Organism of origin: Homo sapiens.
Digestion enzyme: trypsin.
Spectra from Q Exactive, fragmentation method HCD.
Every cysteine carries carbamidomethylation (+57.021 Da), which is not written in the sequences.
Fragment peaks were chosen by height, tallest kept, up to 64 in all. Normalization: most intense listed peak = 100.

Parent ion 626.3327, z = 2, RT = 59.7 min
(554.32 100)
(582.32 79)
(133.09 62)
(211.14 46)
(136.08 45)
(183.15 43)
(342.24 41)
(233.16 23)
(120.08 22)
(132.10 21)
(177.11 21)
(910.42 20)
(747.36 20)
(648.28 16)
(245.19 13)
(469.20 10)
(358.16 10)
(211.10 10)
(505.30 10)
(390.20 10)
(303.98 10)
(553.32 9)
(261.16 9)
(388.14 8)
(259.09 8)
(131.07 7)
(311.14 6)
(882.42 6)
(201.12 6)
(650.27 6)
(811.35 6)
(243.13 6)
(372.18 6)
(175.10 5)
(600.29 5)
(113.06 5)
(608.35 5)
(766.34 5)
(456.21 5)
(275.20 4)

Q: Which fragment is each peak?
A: 132.10 (y1) | 245.19 (y2) | 342.24 (y3) | 505.30 (y4) | 261.16 (b2) | 390.20 (b3) | 648.28 (b5) | 747.36 (b6) | 910.42 (b7) | 233.16 (a2) | 358.16 (internal-EEV) | 372.18 (internal-LEE) | 388.14 (internal-EEE) | 120.08 (immonium F) | 136.08 (immonium Y)

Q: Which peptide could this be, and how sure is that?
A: {"FLEEEVYPLL": "confident, 99%"}